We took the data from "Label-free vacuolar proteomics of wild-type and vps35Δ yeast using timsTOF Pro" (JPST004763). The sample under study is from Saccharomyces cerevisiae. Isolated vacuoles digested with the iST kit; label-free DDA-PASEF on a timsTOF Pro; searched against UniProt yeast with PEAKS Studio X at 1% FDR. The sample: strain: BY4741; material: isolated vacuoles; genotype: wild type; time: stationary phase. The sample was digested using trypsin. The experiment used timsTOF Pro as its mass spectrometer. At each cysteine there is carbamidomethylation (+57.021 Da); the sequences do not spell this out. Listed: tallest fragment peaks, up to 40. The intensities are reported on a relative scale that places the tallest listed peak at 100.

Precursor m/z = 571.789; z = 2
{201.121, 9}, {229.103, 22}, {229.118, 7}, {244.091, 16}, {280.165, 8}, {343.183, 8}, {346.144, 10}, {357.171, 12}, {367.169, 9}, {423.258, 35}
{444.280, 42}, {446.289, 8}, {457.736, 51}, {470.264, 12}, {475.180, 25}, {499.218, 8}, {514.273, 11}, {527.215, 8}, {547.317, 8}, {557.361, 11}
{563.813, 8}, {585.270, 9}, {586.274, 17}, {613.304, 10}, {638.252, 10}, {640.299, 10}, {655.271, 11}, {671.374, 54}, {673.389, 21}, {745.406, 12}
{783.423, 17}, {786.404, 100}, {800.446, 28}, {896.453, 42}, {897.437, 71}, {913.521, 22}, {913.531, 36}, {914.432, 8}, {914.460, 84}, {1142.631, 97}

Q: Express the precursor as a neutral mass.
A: That works out to 1141.563 Da: (m/z − 1.00728) × 2.

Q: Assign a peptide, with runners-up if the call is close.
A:
1. DLQDTFYIK: very strong

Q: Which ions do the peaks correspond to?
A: 423.258 y3, 671.374 y5, 786.404 y6, 914.460 y7, 457.736 y7^2, 514.273 y8^2, 229.118 b2, 357.171 b3, 896.453 y7-H2O, 897.437 y7-NH3, 201.121 a2, 244.091 internal QD, 527.215 internal DTFY

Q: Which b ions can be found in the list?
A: b2 and b3.